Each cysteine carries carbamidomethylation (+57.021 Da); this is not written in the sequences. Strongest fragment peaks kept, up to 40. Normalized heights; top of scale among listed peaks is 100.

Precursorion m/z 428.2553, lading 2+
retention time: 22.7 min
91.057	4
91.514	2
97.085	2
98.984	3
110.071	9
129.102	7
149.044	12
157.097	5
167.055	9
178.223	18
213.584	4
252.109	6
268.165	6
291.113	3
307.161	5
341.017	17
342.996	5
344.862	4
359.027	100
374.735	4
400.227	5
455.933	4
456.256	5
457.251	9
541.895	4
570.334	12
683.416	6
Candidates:
1. ATLLQGPR (high, 90%)
Modifications: none; Formula: C37H66N12O11; Monoisotopic mass: 854.4974 Da; Share of listed intensity explained: 12%; From protein: Nitrilotriacetate monooxygenase component A (MSMEG_6641, A0R6R2); Protein positions: 369-376; Taxon: Mycolicibacterium smegmatis; Precursor neutral mass: 854.496 Da; Order taken from the database: A1-T2, Q5-R8
Matched peaks: 268.165 -> b3-H2O | 457.251 -> y4 | 570.334 -> y5 | 683.416 -> y6

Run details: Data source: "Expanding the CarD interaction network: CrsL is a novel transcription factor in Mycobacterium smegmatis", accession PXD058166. The sample is from Mycolicibacterium smegmatis. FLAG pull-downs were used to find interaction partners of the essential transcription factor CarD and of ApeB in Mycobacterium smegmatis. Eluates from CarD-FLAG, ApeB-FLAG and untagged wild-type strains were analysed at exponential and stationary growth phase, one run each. Experimental condition: material: cells; genotype: ApeB-FLAG; treatment: anhydrotetracycline induction; dose: 10 ng/mL anhydrotetracycline; time: stationary phase (24 h); medium: Middlebrook 7H9 with 0.2% glycerol and 0.05% Tween 80; extract: anti-FLAG immunoprecipitation eluate. The digesting enzyme was trypsin. Fragmentation was carried out by HCD, with Orbitrap Fusion Lumos as the instrument.